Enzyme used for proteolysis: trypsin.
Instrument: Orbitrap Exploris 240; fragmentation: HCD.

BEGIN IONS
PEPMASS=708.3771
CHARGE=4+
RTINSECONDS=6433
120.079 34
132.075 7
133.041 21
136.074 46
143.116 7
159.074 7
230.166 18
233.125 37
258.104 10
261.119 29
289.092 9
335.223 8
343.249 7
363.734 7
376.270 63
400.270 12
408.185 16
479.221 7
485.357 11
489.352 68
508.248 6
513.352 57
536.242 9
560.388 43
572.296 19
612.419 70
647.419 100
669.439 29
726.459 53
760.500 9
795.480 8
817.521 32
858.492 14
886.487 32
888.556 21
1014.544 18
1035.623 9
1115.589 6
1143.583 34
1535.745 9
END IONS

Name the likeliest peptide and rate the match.
(tmt)-IGIVGGC(cam)QEYTGAPYFAGISALK(tmt) - secure

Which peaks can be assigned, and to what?
120.079 imm F | 133.041 imm C(cam) | 136.074 imm Y | 159.074 internal TG | 230.166 whole tag | 233.125 internal PY-CO | 258.104 internal QE | 261.119 internal PY | 289.092 internal C(cam)Q | 343.249 b1 | 376.270 y1 | 400.270 b2 | 408.185 internal PYF | 479.221 internal APYF | 485.357 a3 | 489.352 y2 | 513.352 b3 | 536.242 internal PYFAG | 560.388 y3 | 612.419 b4 | 647.419 y4 | 669.439 b5 | 726.459 b6 | 760.500 y5 | 817.521 y6 | 858.492 a7 | 886.487 b7 | 888.556 y7 | 1014.544 b8 | 1035.623 y8 | 1115.589 a9 | 1143.583 b9 | 1535.745 b13

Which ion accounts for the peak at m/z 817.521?
The peak at m/z 817.521 is the ion y6, which here means the last 6 residues (GISALK), charge 1+.

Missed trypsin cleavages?
No missed cleavages.

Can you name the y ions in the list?
y1, y2, y3, y4, y5, y6, y7 and y8.

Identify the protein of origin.
ATP-dependent (S)-NAD(P)H-hydrate dehydratase (Naxd, Q9CZ42), residues 72 to 94.